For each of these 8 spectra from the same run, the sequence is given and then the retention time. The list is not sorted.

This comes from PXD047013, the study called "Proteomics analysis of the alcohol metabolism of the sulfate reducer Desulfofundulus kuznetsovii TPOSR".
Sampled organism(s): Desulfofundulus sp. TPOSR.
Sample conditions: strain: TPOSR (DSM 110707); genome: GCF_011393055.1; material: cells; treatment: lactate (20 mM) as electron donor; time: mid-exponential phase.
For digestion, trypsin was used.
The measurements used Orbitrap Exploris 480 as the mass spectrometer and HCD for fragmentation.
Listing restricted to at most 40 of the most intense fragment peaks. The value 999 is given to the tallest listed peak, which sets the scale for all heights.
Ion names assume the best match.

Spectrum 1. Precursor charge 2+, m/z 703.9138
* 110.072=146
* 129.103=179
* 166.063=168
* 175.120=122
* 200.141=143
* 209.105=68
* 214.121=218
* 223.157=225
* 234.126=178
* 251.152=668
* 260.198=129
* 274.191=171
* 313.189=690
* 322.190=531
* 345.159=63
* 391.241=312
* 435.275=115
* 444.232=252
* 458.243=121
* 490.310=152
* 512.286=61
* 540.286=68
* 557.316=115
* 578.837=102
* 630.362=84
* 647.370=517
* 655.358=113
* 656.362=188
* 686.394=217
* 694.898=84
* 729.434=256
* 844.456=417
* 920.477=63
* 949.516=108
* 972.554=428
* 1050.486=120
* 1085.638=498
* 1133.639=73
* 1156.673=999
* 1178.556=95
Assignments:
175.120	y1 +R
274.191	y2 +V
630.362	y5 +NLE
729.434	y6 +V
844.456	y7 +D
972.554	y8 +K
1085.638	y9 +L
1156.673	y10 +A
578.837	y10++
647.370	y11++ +H
251.152	b2 +LH
322.190	b3 +A
435.275	b4 +L
1133.639	b10
223.157	a2
694.898	parent-H2O++
209.105	internal-HA
214.121	internal-VN
110.072	H immonium
Likeliest peptide: LHALKDVNLEVR (0.99)
Elution time: 20.9 minutes

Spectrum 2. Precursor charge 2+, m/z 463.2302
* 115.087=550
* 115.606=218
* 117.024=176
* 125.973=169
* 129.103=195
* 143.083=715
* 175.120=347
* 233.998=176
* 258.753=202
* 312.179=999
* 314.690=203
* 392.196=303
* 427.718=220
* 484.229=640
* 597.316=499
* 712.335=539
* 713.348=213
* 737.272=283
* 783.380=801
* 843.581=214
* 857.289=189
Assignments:
175.120	y1 +R
312.179	y2 +H
484.229	y4 +GD
597.316	y5 +L
712.335	y6 +D
783.380	y7 +A
392.196	y7++
427.718	y8++ +A
143.083	b2 +AA
115.087	a2
Likeliest peptide: AAADLGDHR (0.99)
Elution time: 8.7 minutes

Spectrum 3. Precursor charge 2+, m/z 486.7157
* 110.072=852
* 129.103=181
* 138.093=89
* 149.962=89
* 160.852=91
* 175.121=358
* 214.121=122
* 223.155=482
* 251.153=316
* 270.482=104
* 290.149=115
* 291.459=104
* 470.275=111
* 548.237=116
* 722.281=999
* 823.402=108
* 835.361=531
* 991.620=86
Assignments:
175.121	y1 +R
290.149	y2 +D
548.237	y4 +EE
722.281	y5 +C[+71.0371]
835.361	y6 +L
251.153	b2 +HL
223.155	a2
110.072	H immonium
Likeliest peptide: HLC[+71.0371]EEDR (0.99)
Elution time: 8.0 minutes

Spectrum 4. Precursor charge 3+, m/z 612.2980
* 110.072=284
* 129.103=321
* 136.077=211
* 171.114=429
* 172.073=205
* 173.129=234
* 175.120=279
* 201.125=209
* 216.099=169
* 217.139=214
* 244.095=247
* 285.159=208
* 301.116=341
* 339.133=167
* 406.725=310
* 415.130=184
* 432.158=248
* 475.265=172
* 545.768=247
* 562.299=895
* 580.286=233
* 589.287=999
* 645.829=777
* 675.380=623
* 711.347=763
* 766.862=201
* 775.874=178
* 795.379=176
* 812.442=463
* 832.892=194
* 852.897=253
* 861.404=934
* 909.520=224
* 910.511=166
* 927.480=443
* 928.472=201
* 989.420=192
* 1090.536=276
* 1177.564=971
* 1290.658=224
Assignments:
175.120	y1 +R
475.265	y5
562.299	y6 +S
675.380	y7 +L
812.442	y8 +H
406.725	y8++
927.480	y9 +D
1090.536	y10 +Y
545.768	y10++
1177.564	y11 +S
589.287	y11++
1290.658	y12 +I
645.829	y12++
711.347	y13++ +M
775.874	y14++ +E
832.892	y15++ +N
861.404	y16++ +G
171.114	b2 +IG
285.159	b3 +N
795.379	b15++
580.286	y11-H2O++
766.862	y14-H2O++
852.897	y16-NH3++
172.073	internal-GN
173.129	internal-IS-CO
201.125	internal-IS
216.099	internal-NE-CO
244.095	internal-NE
301.116	internal-GNE
432.158	internal-GNEM
110.072	H immonium
136.077	Y immonium
Likeliest peptide: IGNEMISYDHLSSAAAR (0.99)
Elution time: 25.2 minutes

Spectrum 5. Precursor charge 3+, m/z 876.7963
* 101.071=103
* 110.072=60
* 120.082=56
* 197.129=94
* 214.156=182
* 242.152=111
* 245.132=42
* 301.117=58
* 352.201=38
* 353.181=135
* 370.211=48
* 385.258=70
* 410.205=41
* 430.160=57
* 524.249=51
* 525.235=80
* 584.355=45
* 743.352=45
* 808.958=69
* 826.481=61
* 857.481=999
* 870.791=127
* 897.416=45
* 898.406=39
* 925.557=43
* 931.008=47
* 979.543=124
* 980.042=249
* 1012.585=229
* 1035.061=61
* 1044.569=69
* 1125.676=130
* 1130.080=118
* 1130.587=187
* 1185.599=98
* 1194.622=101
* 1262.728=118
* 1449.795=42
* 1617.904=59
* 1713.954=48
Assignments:
385.258	y3 +PLR
584.355	y5 +AQ
826.481	y7 +EL
925.557	y8 +V
1012.585	y9 +S
1125.676	y10 +I
1262.728	y11 +H
808.958	y14++ +PAW
1713.954	y15 +P
857.481	y15++
931.008	y16++ +F
979.543	y17++ +P
1130.080	y20++ +GDE
242.152	b2 +QI
370.211	b3 +Q
1035.061	y18-H2O++
1185.599	y21-NH3++
352.201	b3-H2O
353.181	b3-NH3
410.205	b4-NH3
524.249	b5-H2O
525.235	b5-NH3
897.416	b8-H2O
898.406	b8-NH3
743.352	b13-H2O++
101.071	a1
214.156	a2
870.791	parent-H2O+++
245.132	internal-PF
301.117	internal-QGD
430.160	internal-QGDE
110.072	H immonium
120.082	F immonium
980.042	y17++ iso1
1130.587	y20++ iso1
Likeliest peptide: QIQGDEPFPPAWHISVELAQPLR (0.99)
Elution time: 42.2 minutes

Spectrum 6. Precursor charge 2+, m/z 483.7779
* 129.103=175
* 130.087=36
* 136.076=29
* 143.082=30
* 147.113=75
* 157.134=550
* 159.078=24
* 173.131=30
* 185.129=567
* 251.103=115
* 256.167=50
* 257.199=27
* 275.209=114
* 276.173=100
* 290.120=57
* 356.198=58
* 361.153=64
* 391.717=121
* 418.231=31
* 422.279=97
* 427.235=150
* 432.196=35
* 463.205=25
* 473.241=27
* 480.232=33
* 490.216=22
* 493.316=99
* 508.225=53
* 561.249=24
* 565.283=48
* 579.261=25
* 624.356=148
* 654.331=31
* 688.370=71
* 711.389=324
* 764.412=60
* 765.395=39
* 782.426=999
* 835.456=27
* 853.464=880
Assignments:
147.113	y1 +K
275.209	y2 +K
422.279	y3 +F
493.316	y4 +A
624.356	y5 +M
711.389	y6 +S
356.198	y6++
782.426	y7 +A
391.717	y7++
853.464	y8 +A
427.235	y8++
185.129	b2 +IA
256.167	b3 +A
129.103	y1-H2O
130.087	y1-NH3
257.199	y2-H2O
764.412	y7-H2O
765.395	y7-NH3
835.456	y8-H2O
418.231	y8-H2O++
157.134	a2
143.082	internal-AA
159.078	internal-AS
276.173	internal-FK
290.120	internal-ASM
361.153	internal-AASM
Likeliest peptide: IAASMAFKK (0.99)
Elution time: 15.7 minutes

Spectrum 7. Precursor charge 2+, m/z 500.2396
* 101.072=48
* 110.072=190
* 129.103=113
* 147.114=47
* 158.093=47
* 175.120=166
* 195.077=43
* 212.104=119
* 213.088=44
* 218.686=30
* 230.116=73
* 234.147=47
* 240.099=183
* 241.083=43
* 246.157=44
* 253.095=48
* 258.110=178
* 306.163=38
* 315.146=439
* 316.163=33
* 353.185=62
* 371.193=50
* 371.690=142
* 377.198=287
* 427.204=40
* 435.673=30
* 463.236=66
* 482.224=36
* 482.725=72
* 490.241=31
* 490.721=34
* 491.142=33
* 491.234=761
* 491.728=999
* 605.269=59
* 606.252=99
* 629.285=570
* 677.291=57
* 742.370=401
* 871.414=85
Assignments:
175.120	y1 +R
306.163	y2 +M
377.198	y3 +A
629.285	y5 +HD
315.146	y5++
742.370	y6 +I
371.690	y6++
871.414	y7 +E
258.110	b2 +QE
371.193	b3 +I
158.093	y1-NH3
427.204	y7-H2O++
240.099	b2-H2O
241.083	b2-NH3
353.185	b3-H2O
490.241	b4-H2O
605.269	b5-H2O
606.252	b5-NH3
677.291	b6-NH3
101.072	a1
230.116	a2
491.234	parent-H2O++
491.728	parent-NH3++
253.095	internal-HD
110.072	H immonium
Likeliest peptide: QEIHDAMR (0.99)
Elution time: 10.6 minutes

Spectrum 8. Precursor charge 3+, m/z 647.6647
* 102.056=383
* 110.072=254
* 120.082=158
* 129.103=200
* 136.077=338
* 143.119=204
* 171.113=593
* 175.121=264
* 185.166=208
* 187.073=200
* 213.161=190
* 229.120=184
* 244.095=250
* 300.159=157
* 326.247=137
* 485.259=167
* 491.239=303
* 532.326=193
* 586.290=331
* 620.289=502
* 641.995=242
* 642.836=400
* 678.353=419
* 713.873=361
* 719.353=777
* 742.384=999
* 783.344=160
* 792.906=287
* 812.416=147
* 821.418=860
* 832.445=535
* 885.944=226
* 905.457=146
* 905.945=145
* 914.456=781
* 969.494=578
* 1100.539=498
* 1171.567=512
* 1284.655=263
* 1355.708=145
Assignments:
175.121	y1 +R
491.239	y4 +AAC[+71.0371]
620.289	y5 +E
719.353	y6 +V
832.445	y7 +L
969.494	y8 +H
485.259	y8++
1100.539	y9 +M
1171.567	y10 +A
1284.655	y11 +L
642.836	y11++
1355.708	y12 +A
678.353	y12++
713.873	y13++ +A
742.384	y14++ +G
792.906	y15++ +T
821.418	y16++ +G
885.944	y17++ +E
914.456	y18++ +G
171.113	b2 +LG
300.159	b3 +E
586.290	b7
812.416	y16-H2O++
905.457	y18-H2O++
905.945	y18-NH3++
143.119	a2
641.995	parent-NH3+++
185.166	internal-LV-CO
187.073	internal-GE
213.161	internal-LV
229.120	internal-VE
244.095	internal-GEG
102.056	E immonium
110.072	H immonium
Likeliest peptide: LGEGTGAALAMHLVEAAC[+71.0371]R (0.99)
Elution time: 38.4 minutes